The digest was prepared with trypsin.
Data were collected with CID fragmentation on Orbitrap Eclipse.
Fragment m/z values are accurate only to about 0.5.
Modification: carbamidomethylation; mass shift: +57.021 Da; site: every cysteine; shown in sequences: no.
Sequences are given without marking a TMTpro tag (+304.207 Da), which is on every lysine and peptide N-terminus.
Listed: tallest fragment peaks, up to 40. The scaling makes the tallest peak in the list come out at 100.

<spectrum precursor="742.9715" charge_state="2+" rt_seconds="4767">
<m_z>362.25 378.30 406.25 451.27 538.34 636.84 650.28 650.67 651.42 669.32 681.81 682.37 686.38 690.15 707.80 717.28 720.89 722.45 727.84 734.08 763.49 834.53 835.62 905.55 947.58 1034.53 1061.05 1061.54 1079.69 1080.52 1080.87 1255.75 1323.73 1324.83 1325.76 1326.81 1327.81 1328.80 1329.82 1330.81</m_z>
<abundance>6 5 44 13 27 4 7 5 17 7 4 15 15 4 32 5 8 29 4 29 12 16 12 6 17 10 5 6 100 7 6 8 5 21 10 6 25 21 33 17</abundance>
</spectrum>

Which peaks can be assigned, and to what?
451.27 (y1), 538.34 (y2), 651.42 (y3), 722.45 (y4), 1079.69 (y7), 406.25 (b1), 650.28 (b3), 763.49 (b4), 834.53 (b5), 947.58 (b6), 1034.53 (b7), 1061.54 (y7-H2O), 378.30 (a1), 734.08 (p-H2O^2), 1080.52 (y7+i)

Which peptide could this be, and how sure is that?
  TPFLAISK (secure)